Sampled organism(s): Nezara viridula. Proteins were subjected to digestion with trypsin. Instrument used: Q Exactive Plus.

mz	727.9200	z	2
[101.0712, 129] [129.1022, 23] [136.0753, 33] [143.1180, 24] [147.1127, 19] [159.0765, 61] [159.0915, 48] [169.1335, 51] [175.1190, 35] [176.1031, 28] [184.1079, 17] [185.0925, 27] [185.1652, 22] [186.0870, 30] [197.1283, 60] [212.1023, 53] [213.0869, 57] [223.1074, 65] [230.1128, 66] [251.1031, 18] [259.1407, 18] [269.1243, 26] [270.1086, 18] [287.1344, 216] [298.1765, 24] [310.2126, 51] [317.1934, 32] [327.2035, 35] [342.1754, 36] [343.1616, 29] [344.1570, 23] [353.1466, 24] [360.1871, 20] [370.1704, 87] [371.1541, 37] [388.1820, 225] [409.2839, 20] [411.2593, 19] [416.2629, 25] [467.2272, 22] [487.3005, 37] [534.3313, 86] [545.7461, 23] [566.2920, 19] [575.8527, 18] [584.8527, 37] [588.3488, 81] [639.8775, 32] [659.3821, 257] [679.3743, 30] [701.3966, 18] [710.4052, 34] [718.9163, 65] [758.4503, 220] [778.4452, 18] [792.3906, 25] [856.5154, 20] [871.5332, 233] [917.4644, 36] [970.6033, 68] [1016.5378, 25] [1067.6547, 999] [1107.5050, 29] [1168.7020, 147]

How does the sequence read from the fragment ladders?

Given a precursor m/z of 727.9200 and a charge of 2+, the neutral mass equals 1453.825 Da.

y ladder (C-terminus first), start = water + proton (19.018):
y1 175.1190: +156.1012 = R
y3 317.1934: +142.0744 = a gap consistent with A + A
y4 416.2629: +99.0695 = V
y5 487.3005: +71.0376 = A
y6 588.3488: +101.0483 = T
y7 659.3821: +71.0333 = A
y8 758.4503: +99.0682 = V
y9 871.5332: +113.0829 = L/I
y10 970.6033: +99.0701 = V
y11 1067.6547: +97.0514 = P
y12 1168.7020: +101.0473 = T
Delta (MH+ - last y): 286.13 = a stretch of undetermined residues

Series: b; read from: N-terminus; start: a proton (1.007):
b2 159.0765: +158.0692 = a gap that could be A + S, or G + T
b3 287.1344: +128.0579 = Q
b4 388.1820: +101.0476 = T

Result: [158.0692 Da]QTPVLVATAV[142.0744 Da]R, incomplete where a mass is shown. Leu and Ile weigh the same, so both are written L.

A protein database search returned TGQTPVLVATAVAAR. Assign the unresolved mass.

TG accounts for the 158.0692 gap (calc. 158.069).
AA accounts for the 142.0744 gap (calc. 142.074).
Whole peptide: calculated 1453.825 Da, measured 1453.825.

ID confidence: high
Fragment annotation: {"1067.65": "y11", "659.38": "y7", "871.53": "y9", "388.18": "b4", "758.45": "y8", "287.13": "b3", "1168.70": "y12", "101.07": "Q immonium", "370.17": "b4-H2O", "534.33": "y11(2+)", "588.35": "y6", "970.60": "y10", "230.11": "int. QT", "718.92": "precursor-H2O(2+)", "159.08": "b2", "197.13": "int. PV", "212.10": "int. QT-H2O", "169.13": "int. PV-CO", "310.21": "int. PVL", "371.15": "b4-NH3", "487.30": "y5", "584.85": "y12(2+)", "175.12": "y1", "639.88": "y13-H2O(2+)", "317.19": "y3", "186.09": "int. GQ", "679.37": "b7-H2O", "269.12": "b3-H2O", "416.26": "y4", "298.18": "int. TPV", "467.23": "b5-H2O", "360.19": "a4", "566.29": "b6-H2O", "411.26": "int. TPVL", "575.85": "y12-H2O(2+)", "778.45": "b8-H2O", "270.11": "b3-NH3", "259.14": "a3"}